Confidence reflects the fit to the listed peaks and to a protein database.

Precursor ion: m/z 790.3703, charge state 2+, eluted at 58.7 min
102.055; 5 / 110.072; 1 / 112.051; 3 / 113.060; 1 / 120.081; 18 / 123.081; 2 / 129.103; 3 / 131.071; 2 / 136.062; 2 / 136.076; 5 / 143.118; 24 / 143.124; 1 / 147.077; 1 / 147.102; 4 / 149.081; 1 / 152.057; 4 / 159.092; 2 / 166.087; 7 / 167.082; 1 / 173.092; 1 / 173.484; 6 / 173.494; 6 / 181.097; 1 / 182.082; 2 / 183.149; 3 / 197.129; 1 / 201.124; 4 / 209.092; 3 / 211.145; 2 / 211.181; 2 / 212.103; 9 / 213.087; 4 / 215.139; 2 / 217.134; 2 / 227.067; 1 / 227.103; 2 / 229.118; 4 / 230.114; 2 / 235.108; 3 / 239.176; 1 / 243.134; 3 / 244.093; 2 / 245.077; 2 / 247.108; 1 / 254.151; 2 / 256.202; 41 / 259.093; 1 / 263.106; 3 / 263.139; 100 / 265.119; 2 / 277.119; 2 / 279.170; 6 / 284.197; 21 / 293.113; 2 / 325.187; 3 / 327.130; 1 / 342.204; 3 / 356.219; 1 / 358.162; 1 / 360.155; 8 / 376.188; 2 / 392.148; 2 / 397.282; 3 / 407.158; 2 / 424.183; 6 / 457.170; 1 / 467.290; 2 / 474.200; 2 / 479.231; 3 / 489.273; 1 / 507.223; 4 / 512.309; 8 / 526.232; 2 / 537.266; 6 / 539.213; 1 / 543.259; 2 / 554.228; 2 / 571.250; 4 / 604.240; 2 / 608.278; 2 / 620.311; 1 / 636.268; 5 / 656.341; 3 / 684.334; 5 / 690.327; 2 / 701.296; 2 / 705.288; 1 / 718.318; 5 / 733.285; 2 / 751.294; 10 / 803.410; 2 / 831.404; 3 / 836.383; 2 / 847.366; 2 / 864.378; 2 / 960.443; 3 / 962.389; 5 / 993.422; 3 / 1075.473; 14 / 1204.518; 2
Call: IPNPDFFEDLEPF
Confidence: 0.99
Calculated monoisotopic mass: 1578.7242 Da; Share of listed intensity explained: 46%; Bond coverage: 9 of 12; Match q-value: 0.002; Protein match: Calnexin (CANX, P27824); Protein's organism: Homo sapiens; Termini: one end was not made by the enzyme
Marked peaks:
  102.055 Imm-E
  120.081 Imm-F
  166.087 y1
  183.149 a2
  211.145 b2
  263.139 y2
  325.187 b3
  327.130 internal-NPD
  358.162 internal-EDL
  360.155 internal-PDF
  392.148 internal-FED
  424.183 internal-PNPD
  474.200 internal-NPDF
  507.223 internal-PDFF
  537.266 b5
  539.213 internal-DFFE
  571.250 internal-PNPDF
  636.268 internal-PDFFE
  656.341 a6
  684.334 b6
  718.318 internal-PNPDFF
  751.294 internal-PDFFED
  803.410 a7
  831.404 b7
  960.443 b8
  1075.473 b9

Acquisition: Organism: Homo sapiens. Sample conditions: strain: SH-SY5Y; material: conditioned culture medium (secretome); genotype: wild type; medium: serum-free RPMI. The digest was prepared with trypsin. The mass spectrometer used was Orbitrap Fusion, with HCD as the fragmentation method.